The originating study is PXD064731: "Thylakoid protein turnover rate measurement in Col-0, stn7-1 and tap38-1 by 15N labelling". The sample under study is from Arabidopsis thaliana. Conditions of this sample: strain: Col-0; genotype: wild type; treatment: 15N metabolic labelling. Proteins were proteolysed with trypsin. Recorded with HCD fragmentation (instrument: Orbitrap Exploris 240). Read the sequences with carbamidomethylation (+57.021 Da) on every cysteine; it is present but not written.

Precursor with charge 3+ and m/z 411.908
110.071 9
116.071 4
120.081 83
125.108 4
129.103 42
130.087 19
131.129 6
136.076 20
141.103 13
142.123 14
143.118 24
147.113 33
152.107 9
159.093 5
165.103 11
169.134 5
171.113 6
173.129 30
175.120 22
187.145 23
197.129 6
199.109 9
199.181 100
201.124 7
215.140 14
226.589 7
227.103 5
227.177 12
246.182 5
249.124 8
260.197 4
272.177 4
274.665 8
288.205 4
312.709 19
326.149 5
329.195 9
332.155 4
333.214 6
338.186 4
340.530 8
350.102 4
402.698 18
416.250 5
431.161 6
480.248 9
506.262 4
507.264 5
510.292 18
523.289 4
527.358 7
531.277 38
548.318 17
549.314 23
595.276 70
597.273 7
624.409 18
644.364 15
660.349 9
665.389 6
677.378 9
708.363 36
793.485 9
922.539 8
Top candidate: LTPEKYELLK
Assignment confidence: 99%
PTMs: none
Share of listed intensity explained: 21%
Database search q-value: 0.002
Precursor neutral mass: 1232.702 Da
Order taken from the database: L1-T2, P3-E4, Y6-E7
Peaks accounted for: 129.103: y1-H2O, 130.087: y1-NH3, 136.076: imm Y, 147.113: y1, 187.145: y3^2, 197.129: b2-H2O, 215.140: b2, 260.197: y2, 340.530: y8^3, 510.292: y8^2, 665.389: y5, 793.485: y6